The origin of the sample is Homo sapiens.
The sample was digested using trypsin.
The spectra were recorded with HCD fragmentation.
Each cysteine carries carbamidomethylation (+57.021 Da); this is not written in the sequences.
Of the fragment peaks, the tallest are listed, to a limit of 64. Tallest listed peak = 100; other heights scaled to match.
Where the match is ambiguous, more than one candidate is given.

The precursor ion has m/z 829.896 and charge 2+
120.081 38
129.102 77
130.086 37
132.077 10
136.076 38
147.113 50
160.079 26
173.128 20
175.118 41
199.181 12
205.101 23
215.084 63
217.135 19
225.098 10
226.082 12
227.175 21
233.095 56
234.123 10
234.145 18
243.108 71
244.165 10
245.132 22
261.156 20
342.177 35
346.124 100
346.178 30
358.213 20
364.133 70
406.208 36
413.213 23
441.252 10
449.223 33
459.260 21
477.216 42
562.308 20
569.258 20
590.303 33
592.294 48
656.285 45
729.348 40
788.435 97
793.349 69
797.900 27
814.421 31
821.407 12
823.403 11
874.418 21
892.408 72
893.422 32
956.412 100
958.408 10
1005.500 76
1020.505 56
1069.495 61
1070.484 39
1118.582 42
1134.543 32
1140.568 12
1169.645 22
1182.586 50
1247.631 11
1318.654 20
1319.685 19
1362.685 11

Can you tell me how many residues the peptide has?
Its length is 14 residues.

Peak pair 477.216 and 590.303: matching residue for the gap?
For a gap of 113.087, the match is leucine or isoleucine (L/I), with residue mass 113.084.

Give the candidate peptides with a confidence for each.
1. MTMLLLYHSTM[Oxidation]SSK, probability 99%

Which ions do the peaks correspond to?
346.124 b3-H2O
956.412 y8
129.102 y1-H2O
1005.500 y9-CH4SO
892.408 y8-CH4SO
364.133 b3
793.349 y7
215.084 b2-H2O
1069.495 y9
233.095 b2
147.113 y1
1182.586 y10
592.294 y6-CH4SO
656.285 y6
477.216 b4
1118.582 y10-CH4SO
729.348 y7-CH4SO
136.076 immonium Y
130.086 y1-NH3
449.223 a4
590.303 b5
346.178 int(TML)
797.900 parent-CH4SO²⁺
205.101 a2
459.260 int(TMLL)
569.258 y5
358.213 int(MLL)
562.308 a5
234.145 y2

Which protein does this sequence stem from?
Nuclear mitotic apparatus protein 1 (NUMA1, Q14980), residues 98 to 111.

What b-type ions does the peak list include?
b2, b3, b4 and b5.

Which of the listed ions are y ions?
y1, y2, y5, y6, y7, y8, y9 and y10.